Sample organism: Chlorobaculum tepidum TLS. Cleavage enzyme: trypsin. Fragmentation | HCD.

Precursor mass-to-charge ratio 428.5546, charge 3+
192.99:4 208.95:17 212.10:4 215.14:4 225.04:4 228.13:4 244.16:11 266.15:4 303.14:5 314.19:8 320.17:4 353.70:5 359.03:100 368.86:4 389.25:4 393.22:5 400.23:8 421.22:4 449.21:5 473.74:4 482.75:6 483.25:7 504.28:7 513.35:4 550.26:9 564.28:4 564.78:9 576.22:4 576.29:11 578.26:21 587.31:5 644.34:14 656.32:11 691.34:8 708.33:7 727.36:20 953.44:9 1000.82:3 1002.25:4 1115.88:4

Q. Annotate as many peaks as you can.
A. 353.70 is y5²⁺ | 482.75 is y7²⁺ +EE | 320.17 is b2 +YR | 449.21 is b3 +E | 578.26 is b4 +E | 691.34 is b5 +L | 953.44 is b7 +FD | 314.19 is y2-NH3 | 576.29 is y4-NH3 | 473.74 is y7-H2O²⁺ | 303.14 is b2-NH3 | 421.22 is a3 | 550.26 is a4 | 483.25 is y7²⁺ iso1

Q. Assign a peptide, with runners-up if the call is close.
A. YREELFDRR
Match confidence: near certain

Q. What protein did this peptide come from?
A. Ribosomal protein uS12 methylthiotransferase RimO (rimO, Q8KCL7), residues 124 to 132.